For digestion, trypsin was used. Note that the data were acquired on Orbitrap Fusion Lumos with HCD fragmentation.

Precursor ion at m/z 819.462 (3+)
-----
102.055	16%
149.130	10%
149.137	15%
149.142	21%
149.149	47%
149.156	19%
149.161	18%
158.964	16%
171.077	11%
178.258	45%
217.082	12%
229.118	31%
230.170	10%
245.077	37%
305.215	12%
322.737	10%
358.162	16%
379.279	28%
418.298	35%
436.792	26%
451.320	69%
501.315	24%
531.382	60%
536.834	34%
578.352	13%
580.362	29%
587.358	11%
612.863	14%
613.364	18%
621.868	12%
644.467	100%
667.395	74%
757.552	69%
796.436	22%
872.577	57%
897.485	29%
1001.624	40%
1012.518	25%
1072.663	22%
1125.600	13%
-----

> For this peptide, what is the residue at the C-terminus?
K (lysine).

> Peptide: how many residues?
Peptide length = 17 residues.

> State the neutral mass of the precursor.
2455.364 Da, where the mass equals 3 times (m/z − 1.00728).

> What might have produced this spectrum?
(tmtpro)-ILLLDEATSALDTESEK(tmtpro)
Certainty: firm

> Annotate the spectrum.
{"451.320": "y_1", "580.362": "y_2", "667.395": "y_3", "796.436": "y_4", "897.485": "y_5", "1012.518": "y_6", "1125.600": "y_7", "418.298": "b_1", "531.382": "b_2", "644.467": "b_3", "757.552": "b_4", "872.577": "b_5", "1001.624": "b_6", "1072.663": "b_7", "217.082": "int(DT)", "229.118": "int(LD)", "245.077": "int(DE)", "358.162": "int(LDE)", "102.055": "immonium E", "305.215": "cleaved tag"}

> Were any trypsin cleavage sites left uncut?
The peptide contains none.